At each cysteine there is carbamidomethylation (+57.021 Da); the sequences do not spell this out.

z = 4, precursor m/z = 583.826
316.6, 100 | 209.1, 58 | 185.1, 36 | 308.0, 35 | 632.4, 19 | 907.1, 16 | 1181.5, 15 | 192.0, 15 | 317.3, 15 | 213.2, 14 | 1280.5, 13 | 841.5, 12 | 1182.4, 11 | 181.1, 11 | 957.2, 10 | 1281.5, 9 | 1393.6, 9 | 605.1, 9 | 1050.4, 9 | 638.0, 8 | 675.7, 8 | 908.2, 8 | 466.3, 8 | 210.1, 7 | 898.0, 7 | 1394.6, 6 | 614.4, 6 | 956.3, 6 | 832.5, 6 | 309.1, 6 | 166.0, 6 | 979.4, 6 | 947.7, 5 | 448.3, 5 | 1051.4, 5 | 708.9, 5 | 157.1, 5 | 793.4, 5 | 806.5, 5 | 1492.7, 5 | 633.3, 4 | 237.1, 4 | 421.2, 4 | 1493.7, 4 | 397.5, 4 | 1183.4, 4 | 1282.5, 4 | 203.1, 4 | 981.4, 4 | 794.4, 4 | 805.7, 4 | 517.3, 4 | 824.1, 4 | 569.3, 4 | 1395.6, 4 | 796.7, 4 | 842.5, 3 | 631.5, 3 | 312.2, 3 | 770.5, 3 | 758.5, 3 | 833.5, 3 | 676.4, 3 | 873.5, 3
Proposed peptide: AHVIVMAATNR(+10.01)PNSIDPALR(+10.01)R(+10.01) (prob. 99%)
PTMs: a heavy SILAC label on R11, a heavy SILAC label on R20 and a heavy SILAC label on R21; Chemical formula: C80[13C]18H168N22[15N]12O28S
Peaks accounted for: 316.6 [y5^2], 209.1 [b2], 185.1 [y1], 308.0 [b3], 632.4 [y5], 907.1 [y16^2], 192.0 [b2-NH3], 841.5 [y15^2], 181.1 [a2], 605.1 [y16^3], 638.0 [y17^3], 675.7 [y18^3], 898.0 [y16-H2O^2], 614.4 [y5-H2O], 832.5 [y15-H2O^2], 421.2 [b4], 517.3 [y4-H2O], 770.5 [y13^2]

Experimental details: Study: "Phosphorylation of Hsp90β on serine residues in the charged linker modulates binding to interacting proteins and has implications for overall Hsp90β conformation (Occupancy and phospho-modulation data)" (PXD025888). The biological material was derived from Homo sapiens. The data come from Orbitrap Fusion. Fragment m/z values are accurate only to about 0.5.